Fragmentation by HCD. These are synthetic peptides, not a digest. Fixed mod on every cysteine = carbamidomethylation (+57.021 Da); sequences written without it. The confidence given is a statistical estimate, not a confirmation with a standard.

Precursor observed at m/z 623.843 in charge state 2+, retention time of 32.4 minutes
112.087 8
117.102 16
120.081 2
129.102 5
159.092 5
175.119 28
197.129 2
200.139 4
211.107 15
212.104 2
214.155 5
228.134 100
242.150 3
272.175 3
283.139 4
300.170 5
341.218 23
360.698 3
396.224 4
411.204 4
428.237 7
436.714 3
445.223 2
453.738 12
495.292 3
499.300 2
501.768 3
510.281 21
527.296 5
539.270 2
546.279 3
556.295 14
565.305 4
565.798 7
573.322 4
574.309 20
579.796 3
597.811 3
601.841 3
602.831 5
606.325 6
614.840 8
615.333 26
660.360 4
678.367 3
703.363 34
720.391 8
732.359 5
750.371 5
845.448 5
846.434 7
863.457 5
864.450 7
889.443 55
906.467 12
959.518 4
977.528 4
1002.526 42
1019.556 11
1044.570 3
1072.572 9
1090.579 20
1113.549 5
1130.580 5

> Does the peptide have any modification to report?
None to report.

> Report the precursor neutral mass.
A neutral mass of 1245.671 Da follows from (m/z − 1.00728) × 2.

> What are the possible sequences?
VQIWFQNRR
Match confidence: very strong, 99%

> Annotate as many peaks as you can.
{"228.134": "b2", "889.443": "y6-NH3", "1002.526": "y7-NH3", "703.363": "y5-NH3", "175.119": "y1", "615.333": "parent-NH3^2", "341.218": "b3", "510.281": "y7^2", "574.309": "y8^2", "211.107": "b2-NH3", "556.295": "y4-NH3", "906.467": "y6", "453.738": "y6^2", "1019.556": "y7", "1072.572": "b8", "112.087": "Imm-R-NH3", "720.391": "y5", "614.840": "parent-H2O^2", "565.798": "y8-NH3^2", "428.237": "y3-NH3", "527.296": "b4", "159.092": "Imm-W", "300.170": "int(IW)", "214.155": "int(QI-CO)", "1130.580": "y8-NH3", "200.139": "a2", "573.322": "y4", "501.768": "y7-NH3^2", "242.150": "int(QI)", "546.279": "int(FQNR)", "360.698": "y5^2", "272.175": "int(IW-CO)", "1044.570": "a8", "445.223": "y6-NH3^2", "120.081": "Imm-F", "499.300": "a4"}

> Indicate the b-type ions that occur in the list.
b2, b3, b4 and b8.

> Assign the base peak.
Peak at m/z 228.134, assigned b2: the first 2 residues (VQ), charge 1+.

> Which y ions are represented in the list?
y1, y4, y5, y6, y7 and y8.

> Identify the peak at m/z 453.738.
m/z 453.738 is y6^2: the last 6 residues (WFQNRR), charge 2+.